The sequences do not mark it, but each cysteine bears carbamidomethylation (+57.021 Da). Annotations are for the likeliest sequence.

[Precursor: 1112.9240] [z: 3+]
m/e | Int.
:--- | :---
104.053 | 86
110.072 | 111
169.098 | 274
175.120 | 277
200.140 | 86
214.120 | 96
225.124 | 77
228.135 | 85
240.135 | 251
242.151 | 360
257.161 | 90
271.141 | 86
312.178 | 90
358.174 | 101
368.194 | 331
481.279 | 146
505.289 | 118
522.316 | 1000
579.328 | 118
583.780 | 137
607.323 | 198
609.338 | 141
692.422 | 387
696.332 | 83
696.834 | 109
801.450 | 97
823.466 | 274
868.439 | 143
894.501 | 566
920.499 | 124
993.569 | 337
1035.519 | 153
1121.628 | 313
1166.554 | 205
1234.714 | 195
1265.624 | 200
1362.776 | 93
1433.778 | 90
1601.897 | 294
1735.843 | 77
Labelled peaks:
m/z 522.32: y4
m/z 894.50: y8
m/z 692.42: y6
m/z 242.15: b2
m/z 993.57: y9
m/z 368.19: int PAAQ
m/z 1121.63: y10
m/z 1601.90: y15
m/z 175.12: y1
m/z 169.10: int PA
m/z 823.47: y7
m/z 240.14: int PAA
m/z 1166.55: b10
m/z 1265.62: b11
m/z 607.32: b5
m/z 1234.71: y11
m/z 1035.52: b9
m/z 481.28: int PAAQL
m/z 868.44: b16^2
m/z 609.34: int PAAQLQ
m/z 583.78: b10^2
m/z 505.29: y4-NH3
m/z 579.33: a5
m/z 110.07: Imm-H
m/z 696.83: b13-NH3^2
m/z 358.17: int SGVN
m/z 801.45: y15^2
m/z 214.12: int VN
m/z 1362.78: y12
m/z 312.18: y2
m/z 104.05: Imm-M
m/z 200.14: int QV-CO
m/z 271.14: int GVN
m/z 228.14: int QV
m/z 696.33: b13-H2O^2
m/z 225.12: b2-NH3
Best candidate: LQVEHPTTEMVSGVNLPAAQLQVAMGIPLHR (prob. 0.99)
Modified residues: none
Calculated monoisotopic mass: 3335.7482 Da
Precursor error: +0.6 ppm
Bonds covered: 16 of 30
Protein: Acetyl-CoA carboxylase (NCU08535, Q7SBL5)
Location: 376-406
Taxon: Neurospora crassa
Measured neutral mass: 3335.750 Da
Residues whose order the peaks leave open: L1-Q2, V3-H5, P6-E9, S12-L16, P17-A19, G26-I27, P28-L29

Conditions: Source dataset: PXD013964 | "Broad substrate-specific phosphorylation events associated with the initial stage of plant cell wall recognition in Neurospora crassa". Species: Neurospora crassa. Enzymatic digestion was performed using trypsin. The measurements were made on Q Exactive.